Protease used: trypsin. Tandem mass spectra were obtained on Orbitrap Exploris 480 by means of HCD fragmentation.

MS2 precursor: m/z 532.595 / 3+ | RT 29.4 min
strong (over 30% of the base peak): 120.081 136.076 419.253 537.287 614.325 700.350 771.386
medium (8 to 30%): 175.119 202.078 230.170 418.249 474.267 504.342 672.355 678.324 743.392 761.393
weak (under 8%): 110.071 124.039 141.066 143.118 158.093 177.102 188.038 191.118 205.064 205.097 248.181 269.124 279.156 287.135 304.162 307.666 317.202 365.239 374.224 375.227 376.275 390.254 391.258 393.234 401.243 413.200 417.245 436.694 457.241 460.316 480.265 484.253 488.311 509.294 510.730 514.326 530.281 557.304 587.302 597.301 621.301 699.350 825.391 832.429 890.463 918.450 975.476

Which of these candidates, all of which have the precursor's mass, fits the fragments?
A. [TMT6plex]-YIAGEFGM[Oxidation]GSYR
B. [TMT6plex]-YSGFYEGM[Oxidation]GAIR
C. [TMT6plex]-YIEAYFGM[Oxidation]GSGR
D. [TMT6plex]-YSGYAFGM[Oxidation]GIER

Answer: D
Looking at matched b and y ions, we get 2 for A, 4 for B, 2 for C and 15 for D.

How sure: firm, 99%
Assignments: 120.081 [immonium F], 136.076 [immonium Y], 158.093 [y1-NH3], 175.119 [y1], 177.102 [int(FG-CO)], 205.064 [int(GM[Oxidation])], 205.097 [int(FG)], 230.170 [intact tag], 287.135 [y2-NH3], 304.162 [y2], 365.239 [a1], 393.234 [b1], 413.200 [y7(2+)], 417.245 [y3], 457.241 [y4-NH3], 474.267 [y4], 480.265 [b2], 509.294 [a3], 537.287 [b3], 557.304 [y5-CH4SO], 614.325 [y6-CH4SO], 621.301 [y5], 672.355 [a4], 678.324 [y6], 700.350 [b4], 743.392 [a5], 761.393 [y7-CH4SO], 771.386 [b5], 825.391 [y7], 832.429 [y8-CH4SO], 890.463 [a6], 918.450 [b6], 975.476 [b7]